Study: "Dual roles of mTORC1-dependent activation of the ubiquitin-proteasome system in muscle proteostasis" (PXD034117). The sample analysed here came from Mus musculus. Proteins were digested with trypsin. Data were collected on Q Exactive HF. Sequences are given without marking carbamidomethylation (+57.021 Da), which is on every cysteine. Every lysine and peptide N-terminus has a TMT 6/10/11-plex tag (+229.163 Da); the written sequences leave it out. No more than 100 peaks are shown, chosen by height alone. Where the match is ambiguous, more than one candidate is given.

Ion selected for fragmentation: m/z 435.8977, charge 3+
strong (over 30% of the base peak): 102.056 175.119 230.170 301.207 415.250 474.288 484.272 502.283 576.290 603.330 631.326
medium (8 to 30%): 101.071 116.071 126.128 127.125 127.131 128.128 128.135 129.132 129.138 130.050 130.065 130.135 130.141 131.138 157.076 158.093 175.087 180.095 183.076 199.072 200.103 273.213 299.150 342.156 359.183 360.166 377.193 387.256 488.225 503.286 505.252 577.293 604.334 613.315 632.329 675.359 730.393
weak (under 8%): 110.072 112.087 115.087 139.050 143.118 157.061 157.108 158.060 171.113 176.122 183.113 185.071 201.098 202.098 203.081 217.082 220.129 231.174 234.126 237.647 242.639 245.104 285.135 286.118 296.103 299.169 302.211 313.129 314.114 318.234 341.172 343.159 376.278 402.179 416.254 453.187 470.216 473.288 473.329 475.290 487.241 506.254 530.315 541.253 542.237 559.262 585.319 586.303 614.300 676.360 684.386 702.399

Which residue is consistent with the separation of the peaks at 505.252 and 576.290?
The two peaks differ by 71.038; this matches alanine (A), residue mass 71.037.

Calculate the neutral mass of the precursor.
1304.671 Da, calculated as (m/z − 1.00728) × 3.

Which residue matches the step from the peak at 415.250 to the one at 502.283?
Gap of 87.033 observed, consistent with residue mass 87.032 for serine (S).

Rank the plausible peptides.
ANSEVAQW(+15.99)R
Confidence: fairly confident, 90%

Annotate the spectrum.
175.119 -> y1; 377.193 -> y2; 505.252 -> y3; 576.290 -> y4; 675.359 -> y5; 301.207 -> b1; 415.250 -> b2; 502.283 -> b3; 631.326 -> b4; 730.393 -> b5; 157.108 -> y1-H2O; 158.093 -> y1-NH3; 359.183 -> y2-H2O; 360.166 -> y2-NH3; 487.241 -> y3-H2O; 488.225 -> y3-NH3; 559.262 -> y4-NH3; 484.272 -> b3-H2O; 613.315 -> b4-H2O; 614.300 -> b4-NH3; 273.213 -> a1; 387.256 -> a2; 474.288 -> a3; 603.330 -> a4; 702.399 -> a5; 143.118 -> internal VA-CO; 171.113 -> internal VA; 199.072 -> internal SE-H2O; 200.103 -> internal AQ; 217.082 -> internal SE; 299.169 -> internal VAQ; 402.179 -> internal AQW(+15.99); 101.071 -> immonium Q; 102.056 -> immonium E; 112.087 -> immonium R-NH3; 230.170 -> cleaved tag; 126.128 -> tag reporter; 127.125 -> tag reporter; 127.131 -> tag reporter; 128.128 -> tag reporter; 128.135 -> tag reporter; 129.132 -> tag reporter; 129.138 -> tag reporter; 130.135 -> tag reporter; 130.141 -> tag reporter; 131.138 -> tag reporter; 176.122 -> y1 isotope; 231.174 -> cleaved tag isotope; 302.211 -> b1 isotope; 416.254 -> b2 isotope; 475.290 -> a3 isotope; 503.286 -> b3 isotope; 506.254 -> y3 isotope; 577.293 -> y4 isotope; 604.334 -> a4 isotope; 632.329 -> b4 isotope; 676.360 -> y5 isotope

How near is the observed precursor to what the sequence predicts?
The theoretical m/z is 435.8965, which gives an error of +2.8 ppm.

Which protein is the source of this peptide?
Myosin-2 (Myh2, G3UW82), residues 1371 to 1379 (not unique: other genes encoding it, 7).

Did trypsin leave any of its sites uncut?
It has none.